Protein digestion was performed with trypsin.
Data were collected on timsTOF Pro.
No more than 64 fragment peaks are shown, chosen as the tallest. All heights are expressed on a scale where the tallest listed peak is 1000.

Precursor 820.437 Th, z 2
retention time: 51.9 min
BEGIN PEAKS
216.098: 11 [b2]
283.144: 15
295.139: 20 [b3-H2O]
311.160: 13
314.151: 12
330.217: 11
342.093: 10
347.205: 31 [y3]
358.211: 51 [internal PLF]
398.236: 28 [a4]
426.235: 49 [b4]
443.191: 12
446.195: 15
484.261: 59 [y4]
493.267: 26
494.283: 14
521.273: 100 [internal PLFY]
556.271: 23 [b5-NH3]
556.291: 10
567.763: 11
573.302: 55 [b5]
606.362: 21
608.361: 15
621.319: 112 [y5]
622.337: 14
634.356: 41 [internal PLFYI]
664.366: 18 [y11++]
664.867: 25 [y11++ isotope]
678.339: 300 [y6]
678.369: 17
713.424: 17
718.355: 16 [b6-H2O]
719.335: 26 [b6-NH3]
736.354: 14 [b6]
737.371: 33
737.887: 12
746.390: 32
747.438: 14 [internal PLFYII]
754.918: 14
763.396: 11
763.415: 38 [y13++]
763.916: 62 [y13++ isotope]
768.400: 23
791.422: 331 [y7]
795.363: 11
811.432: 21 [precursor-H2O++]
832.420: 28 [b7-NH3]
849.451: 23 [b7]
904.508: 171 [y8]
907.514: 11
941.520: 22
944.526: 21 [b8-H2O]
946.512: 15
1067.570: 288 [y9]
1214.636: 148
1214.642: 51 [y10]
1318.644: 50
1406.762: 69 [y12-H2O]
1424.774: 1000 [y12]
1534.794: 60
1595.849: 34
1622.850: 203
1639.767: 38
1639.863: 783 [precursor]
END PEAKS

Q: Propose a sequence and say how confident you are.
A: NTPLFYIIGHHTAR
Confidence: confident

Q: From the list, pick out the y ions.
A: y3, y4, y5, y6, y7, y8, y9, y10, y11, y12 and y13.

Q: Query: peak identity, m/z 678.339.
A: The ion at m/z 678.339 is y6, corresponding to the last 6 residues (GHHTAR), charge 1+.

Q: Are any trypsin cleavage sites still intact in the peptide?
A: It has none.

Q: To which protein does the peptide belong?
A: Vitellogenin (LOC113039914, A0A6P6J2U4, Carassius auratus), residues 995 to 1008 (not unique: other genes encoding it, 1).